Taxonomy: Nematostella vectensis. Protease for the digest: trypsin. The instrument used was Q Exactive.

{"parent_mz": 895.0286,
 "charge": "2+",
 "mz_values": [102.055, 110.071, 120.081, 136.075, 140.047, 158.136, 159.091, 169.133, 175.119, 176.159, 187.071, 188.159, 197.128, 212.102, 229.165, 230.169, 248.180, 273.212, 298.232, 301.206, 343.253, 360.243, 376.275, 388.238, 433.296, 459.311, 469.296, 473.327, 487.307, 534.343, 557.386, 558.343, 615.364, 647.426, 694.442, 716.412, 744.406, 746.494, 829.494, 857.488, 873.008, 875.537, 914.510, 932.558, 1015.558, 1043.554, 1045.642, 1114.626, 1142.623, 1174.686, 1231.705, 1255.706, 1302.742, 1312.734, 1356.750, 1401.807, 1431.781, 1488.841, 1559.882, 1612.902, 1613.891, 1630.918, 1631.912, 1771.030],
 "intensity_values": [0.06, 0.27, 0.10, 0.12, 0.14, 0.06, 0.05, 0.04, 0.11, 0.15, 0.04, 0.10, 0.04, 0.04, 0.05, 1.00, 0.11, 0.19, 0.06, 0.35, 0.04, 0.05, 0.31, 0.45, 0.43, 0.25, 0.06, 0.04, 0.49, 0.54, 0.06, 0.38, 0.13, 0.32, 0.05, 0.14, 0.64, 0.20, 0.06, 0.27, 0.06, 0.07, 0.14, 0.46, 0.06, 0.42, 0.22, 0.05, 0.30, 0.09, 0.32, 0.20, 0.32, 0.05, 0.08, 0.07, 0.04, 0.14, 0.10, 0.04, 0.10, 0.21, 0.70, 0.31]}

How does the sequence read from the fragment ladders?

Converting the precursor at m/z 895.0286 (2+) to neutral mass gives 1788.043 Da.

y series | from C-terminus | start H2O + H+ (19.018):
y1 376.275: +357.257 = K(+229.16)
y2 433.296: +57.021 = G
y3 534.343: +101.047 = T
y4 647.426: +113.083 = L/I
y5 746.494: +99.068 = V
y6 875.537: +129.043 = E
y7 932.558: +57.021 = G
y8 1045.642: +113.084 = L/I
y9 1174.686: +129.044 = E
y10 1231.705: +57.019 = G
y11 1302.742: +71.037 = A
y12 1401.807: +99.065 = V
y13 1488.841: +87.034 = S
Step from the final y ion to the whole peptide (MH+): 300.21 = A with the terminal +229.16

b series | from N-terminus | start H+ (1.007):
b1 301.206: +300.199 = A with the terminal +229.16
b2 388.238: +87.032 = S
b3 487.307: +99.069 = V
b4 558.343: +71.036 = A
b5 615.364: +57.021 = G
b6 744.406: +129.042 = E
b7 857.488: +113.082 = L/I
b8 914.510: +57.022 = G
b9 1043.554: +129.044 = E
b10 1142.623: +99.069 = V
b11 1255.706: +113.083 = L/I
b12 1356.750: +101.044 = T
Step from the last b ion to MH+ less water: 414.29 = a gap that may be G + K(+229.16) (this step gives no order)

The matching peptide is [TMT6plex]-ASVAGEIGEVITGK[TMT6plex]; 1788.040 Da is its calculated mass. Caveat: nothing in these steps tells L from I.

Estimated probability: 0.99
Annotated peaks: 102.055 = Imm-E; 187.071 = internal-GE; 230.169 = whole tag; 273.212 = a1+; 301.206 = b1+; 360.243 = a2+; 376.275 = y1+; 388.238 = b2+; 433.296 = y2+; 459.311 = a3+; 469.296 = b3-H2O+; 487.307 = b3+; 534.343 = y3+; 558.343 = b4+; 615.364 = b5+; 647.426 = y4+; 716.412 = a6+; 744.406 = b6+; 746.494 = y5+; 829.494 = a7+; 857.488 = b7+; 875.537 = y6+; 914.510 = b8+; 932.558 = y7+; 1015.558 = a9+; 1043.554 = b9+; 1045.642 = y8+; 1114.626 = a10+; 1142.623 = b10+; 1174.686 = y9+; 1231.705 = y10+; 1255.706 = b11+; 1302.742 = y11+; 1356.750 = b12+; 1401.807 = y12+; 1488.841 = y13+